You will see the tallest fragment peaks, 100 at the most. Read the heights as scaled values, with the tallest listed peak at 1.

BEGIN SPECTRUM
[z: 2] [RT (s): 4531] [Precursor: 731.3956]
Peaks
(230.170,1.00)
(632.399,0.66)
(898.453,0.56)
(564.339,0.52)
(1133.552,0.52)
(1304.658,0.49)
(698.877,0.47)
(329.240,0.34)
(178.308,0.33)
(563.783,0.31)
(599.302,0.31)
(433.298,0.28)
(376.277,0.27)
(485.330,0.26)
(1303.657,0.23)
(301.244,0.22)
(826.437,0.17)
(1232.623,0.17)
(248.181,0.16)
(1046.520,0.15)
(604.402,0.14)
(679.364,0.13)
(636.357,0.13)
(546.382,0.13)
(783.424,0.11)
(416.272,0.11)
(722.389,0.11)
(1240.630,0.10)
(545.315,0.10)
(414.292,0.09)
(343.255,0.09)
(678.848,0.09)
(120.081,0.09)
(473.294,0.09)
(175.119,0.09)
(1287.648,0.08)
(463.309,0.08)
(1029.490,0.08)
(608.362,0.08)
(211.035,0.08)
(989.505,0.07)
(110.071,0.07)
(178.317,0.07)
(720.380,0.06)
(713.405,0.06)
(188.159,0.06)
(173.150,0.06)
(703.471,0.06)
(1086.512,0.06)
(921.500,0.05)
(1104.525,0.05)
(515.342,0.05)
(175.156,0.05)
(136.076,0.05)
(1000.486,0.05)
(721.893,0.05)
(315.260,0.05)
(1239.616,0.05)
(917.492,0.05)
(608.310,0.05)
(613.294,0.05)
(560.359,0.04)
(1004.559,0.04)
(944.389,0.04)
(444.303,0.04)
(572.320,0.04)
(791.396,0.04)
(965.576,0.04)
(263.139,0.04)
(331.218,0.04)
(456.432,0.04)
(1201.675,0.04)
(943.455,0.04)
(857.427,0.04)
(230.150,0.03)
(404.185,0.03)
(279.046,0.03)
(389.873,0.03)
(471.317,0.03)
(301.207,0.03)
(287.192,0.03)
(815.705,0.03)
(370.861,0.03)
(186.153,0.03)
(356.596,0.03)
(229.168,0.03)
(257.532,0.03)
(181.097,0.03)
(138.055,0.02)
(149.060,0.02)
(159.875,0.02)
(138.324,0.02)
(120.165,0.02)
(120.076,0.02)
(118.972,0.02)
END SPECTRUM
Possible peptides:
1) [+229.1629]-VSGYFDMGK[+229.1629] - 0.99
Precursor error: +1.9 ppm
Matched intensity: 44%
Precursor neutral mass: 1460.777 Da
Residues whose order the peaks leave open: none
Peak labels:
y1: 376.277
y2: 433.298
y3: 564.339
y4: 679.364
y5: 826.437
y6: 989.505
y7: 1046.520
y8: 1133.552
b1: 329.240
b2: 416.272
b3: 473.294
b4: 636.357
b5: 783.424
b6: 898.453
b7: 1029.490
b8: 1086.512
a1: 301.244
a4: 608.362
p-H2O²⁺: 722.389
F immonium: 120.081
Y immonium: 136.076
cleaved tag: 230.170

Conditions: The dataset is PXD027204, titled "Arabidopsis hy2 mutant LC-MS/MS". The analysed material came from Arabidopsis thaliana. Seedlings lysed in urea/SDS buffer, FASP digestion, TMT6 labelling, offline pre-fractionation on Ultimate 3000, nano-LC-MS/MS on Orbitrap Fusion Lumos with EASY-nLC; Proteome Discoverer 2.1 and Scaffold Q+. Experimental condition: strain: Col-4; material: seedlings; genotype: wild type; medium: half-strength Murashige and Skoog, 1% sucrose, agar; fraction: 5. Protease used: trypsin. Instrument = Orbitrap Fusion Lumos; fragmentation = HCD.